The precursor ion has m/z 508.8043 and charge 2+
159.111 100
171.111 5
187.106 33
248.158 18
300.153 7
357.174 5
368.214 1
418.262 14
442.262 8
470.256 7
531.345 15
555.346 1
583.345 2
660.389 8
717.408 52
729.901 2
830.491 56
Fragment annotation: 248.158 y(2) +TK, 418.262 y(4) +GI, 531.345 y(5) +L, 660.389 y(6) +Q[Deamidated], 717.408 y(7) +G, 830.491 y(8) +L, 187.106 b(2) +SV, 159.111 a(2), 171.111 int. LG, 300.153 int. LGQ[Deamidated], 357.174 int. GQ[Deamidated]LG
Proposed sequence: SVLGQ[Deamidated]LGITK (99%)
Modifications: deamidation on Q5; Precursor error: +2.6 ppm; Explained intensity: 93%; Source protein: Alpha-1-antitrypsin (SERPINA1, P01009); Measured neutral mass: 1015.594 Da; Residues the ladder does not order: S1-V2, G7-I8, T9-K10

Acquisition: Organism: Homo sapiens. Dental calculus processed by filter-aided sample preparation (FASP) modified for ancient proteins; peptides analysed by LC-MS/MS on a Q Exactive coupled to an ACQUITY UPLC M-Class system. The sample: material: dental calculus. Protease for the digest: trypsin. For these measurements the instrument was Q Exactive.